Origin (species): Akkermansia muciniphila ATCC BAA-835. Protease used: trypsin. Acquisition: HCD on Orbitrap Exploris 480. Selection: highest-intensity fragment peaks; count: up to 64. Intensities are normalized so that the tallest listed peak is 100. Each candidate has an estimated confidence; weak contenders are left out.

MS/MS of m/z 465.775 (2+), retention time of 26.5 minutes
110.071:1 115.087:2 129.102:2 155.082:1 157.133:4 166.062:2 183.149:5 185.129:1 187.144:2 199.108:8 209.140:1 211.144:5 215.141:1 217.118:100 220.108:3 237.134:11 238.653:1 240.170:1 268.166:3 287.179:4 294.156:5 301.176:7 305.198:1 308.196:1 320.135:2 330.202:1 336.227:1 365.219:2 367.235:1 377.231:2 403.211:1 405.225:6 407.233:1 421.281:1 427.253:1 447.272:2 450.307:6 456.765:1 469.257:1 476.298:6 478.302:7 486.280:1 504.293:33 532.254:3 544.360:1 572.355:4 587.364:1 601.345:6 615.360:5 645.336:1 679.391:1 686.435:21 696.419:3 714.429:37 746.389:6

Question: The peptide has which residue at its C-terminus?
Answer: Threonine, symbol T.

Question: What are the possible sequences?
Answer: VHGPIPLPT
Confidence: confident, 98%
Close rivals: nothing close

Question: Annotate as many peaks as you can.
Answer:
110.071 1 immonium H
115.087 2 none
129.102 2 none
155.082 1 int GP
157.133 4 none
166.062 2 none
183.149 5 int PI-28
185.129 1 none
187.144 2 none
199.108 8 y2-18
209.140 1 a2
211.144 5 int PI
215.141 1 none
217.118 100 y2
220.108 3 none
237.134 11 b2
238.653 1 none
240.170 1 none
268.166 3 int GPI
287.179 4 none
294.156 5 b3
301.176 7 b6^2
305.198 1 none
308.196 1 int PIP
320.135 2 none
330.202 1 y3
336.227 1 none
365.219 2 int GPIP
367.235 1 none
377.231 2 none
403.211 1 none
405.225 6 int HGPI
407.233 1 y8-18^2
421.281 1 int PIPL
427.253 1 y4
447.272 2 none
450.307 6 none
456.765 1 prec-18^2
469.257 1 none
476.298 6 a5
478.302 7 none
486.280 1 b5-18
504.293 33 b5
532.254 3 none
544.360 1 none
572.355 4 none
587.364 1 none
601.345 6 b6
615.360 5 none
645.336 1 none
679.391 1 none
686.435 21 a7
696.419 3 b7-18
714.429 37 b7
746.389 6 none

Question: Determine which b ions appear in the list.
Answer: b2, b3, b5, b6 and b7.